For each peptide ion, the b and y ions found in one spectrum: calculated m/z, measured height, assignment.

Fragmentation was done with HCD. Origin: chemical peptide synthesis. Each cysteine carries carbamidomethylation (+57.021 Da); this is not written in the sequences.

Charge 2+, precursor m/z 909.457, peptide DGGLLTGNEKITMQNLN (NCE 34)
- [133.061,2300] (y1+)
- [173.056,1000] (b2+)
- [230.077,9999] (b3+)
- [246.145,1899] (y2+)
- [343.161,7900] (b4+)
- [360.188,700] (y3+)
- [456.245,1600] (b5+)
- [488.246,700] (y4+)
- [557.293,1100] (b6+)
- [600.317,400] (b12++)
- [665.837,300] (b13++)
- [720.334,300] (y6+)
- [729.867,400] (b14++)
- [786.888,300] (b15++)
- [843.430,500] (b16++)
- [857.400,1000] (b9+)
- [961.514,400] (y8+)
- [985.495,400] (b10+)
- [1098.579,1600] (b11+)
- [1199.627,800] (b12+)
- [1261.620,400] (y11+)
- [1362.668,600] (y12+)

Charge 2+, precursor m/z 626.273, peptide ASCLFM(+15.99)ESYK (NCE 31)
- [147.113,1600] (y1+)
- [159.076,1999] (b2+)
- [310.176,1400] (y2+)
- [319.107,1999] (b3+)
- [397.208,2099] (y3+)
- [410.681,100] (y6++)
- [432.191,100] (b4+)
- [467.223,100] (y7++)
- [526.251,1999] (y4+)
- [547.238,1999] (y8++)
- [590.754,200] (y9++)
- [673.286,3601] (y5+)
- [820.355,9999] (y6+)
- [933.439,6498] (y7+)
- [1093.469,2500] (y8+)
- [1180.501,400] (y9+)

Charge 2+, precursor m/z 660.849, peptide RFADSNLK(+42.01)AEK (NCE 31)
- [147.113,6801] (y1+)
- [276.155,4899] (y2+)
- [347.193,8197] (y3+)
- [375.214,300] (b3+)
- [487.756,2900] (b8++)
- [490.241,9301] (b4+)
- [517.298,2900] (y4+)
- [523.275,1400] (b9++)
- [577.273,800] (b5+)
- [630.382,400] (y5+)
- [691.316,4499] (b6+)
- [744.425,300] (y6+)
- [804.400,8500] (b7+)
- [831.457,5400] (y7+)
- [974.505,9999] (b8+)
- [1045.542,7699] (b9+)
- [1164.589,1100] (y10+)
- [1174.585,8700] (b10+)

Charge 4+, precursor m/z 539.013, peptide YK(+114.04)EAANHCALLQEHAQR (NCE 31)
- [136.074,6298] (imm Y)
- [175.119,1000] (y1+)
- [256.140,2900] (y4++)
- [303.178,1000] (y2+)
- [320.662,600] (y5++)
- [374.215,3999] (y3+)
- [384.691,700] (y6++)
- [396.188,100] (b6++)
- [406.208,1500] (b2+)
- [409.208,200] (y10+++)
- [441.233,1600] (y7++)
- [454.895,3401] (y11+++)
- [464.717,1200] (b7++)
- [492.909,900] (y12+++)
- [497.775,1200] (y8++)
- [511.274,4299] (y4+)
- [516.588,1200] (y13+++)
- [533.294,4099] (y9++)
- [535.251,7597] (b3+)
- [540.267,4299] (y14+++)
- [544.733,900] (b8++)
- [580.251,1500] (b9++)
- [583.281,9999] (y15+++)
- [593.946,500] (b14+++)
- [606.288,600] (b4+)
- [613.309,5497] (y10++)
- [617.625,200] (b15+++)
- [636.793,2199] (b10++)
- [640.316,3300] (y5+)
- [660.311,200] (b16+++)
- [663.994,2700] (y16+++)
- [677.325,800] (b5+)
- [681.838,1500] (y11++)
- [693.335,1100] (b11++)
- [738.860,500] (y12++)
- [757.364,400] (b12++)
- [768.375,2500] (y6+)
- [774.378,800] (y13++)
- [791.368,1100] (b6+)
- [809.897,800] (y14++)
- [874.418,700] (y15++)
- [881.459,1300] (y7+)
- [994.543,500] (y8+)
- [1065.580,300] (y9+)

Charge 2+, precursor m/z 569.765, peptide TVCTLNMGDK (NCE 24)
- [147.113,200] (y1+)
- [201.123,3501] (b2+)
- [319.161,300] (y3+)
- [361.154,700] (b3+)
- [450.202,300] (y4+)
- [462.202,200] (b4+)
- [469.707,4399] (y8++)
- [519.241,400] (y9++)
- [564.245,800] (y5+)
- [677.329,900] (y6+)
- [778.376,2099] (y7+)
- [938.407,9999] (y8+)